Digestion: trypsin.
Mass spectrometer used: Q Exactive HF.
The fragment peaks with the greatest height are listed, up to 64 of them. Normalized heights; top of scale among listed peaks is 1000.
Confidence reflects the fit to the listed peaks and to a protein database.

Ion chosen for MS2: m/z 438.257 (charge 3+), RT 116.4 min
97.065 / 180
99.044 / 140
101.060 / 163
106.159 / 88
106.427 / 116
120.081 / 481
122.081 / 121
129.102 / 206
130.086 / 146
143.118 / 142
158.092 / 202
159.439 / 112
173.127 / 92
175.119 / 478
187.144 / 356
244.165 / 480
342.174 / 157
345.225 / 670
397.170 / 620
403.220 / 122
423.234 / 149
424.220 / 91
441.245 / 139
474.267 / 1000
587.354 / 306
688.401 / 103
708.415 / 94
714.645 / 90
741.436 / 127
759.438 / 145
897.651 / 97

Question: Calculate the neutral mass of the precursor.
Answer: 1311.749 Da, calculated as (m/z − 1.00728) × 3.

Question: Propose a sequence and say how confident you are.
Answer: QNVVLATIEGLR
Probability correct: 0.99

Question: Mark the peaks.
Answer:
* 474.267 = y(4)
* 345.225 = y(3)
* 175.119 = y(1)
* 587.354 = y(5)
* 158.092 = y(1)-17
* 342.174 = b(3)
* 423.234 = b(4)-18
* 759.438 = y(7)
* 441.245 = b(4)
* 741.436 = y(7)-18
* 688.401 = y(6)
* 708.415 = b(7)-18
* 424.220 = b(4)-17

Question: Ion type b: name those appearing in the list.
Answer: b3 and b4.

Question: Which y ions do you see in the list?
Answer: y1, y3, y4, y5, y6 and y7.

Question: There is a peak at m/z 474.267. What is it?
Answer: The peak at m/z 474.267 is assigned to y(4), which represents the last 4 residues (EGLR), charge 1+.

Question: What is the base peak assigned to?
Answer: m/z: 474.267 | Ion: y(4) | Description: the last 4 residues (EGLR), charge 1+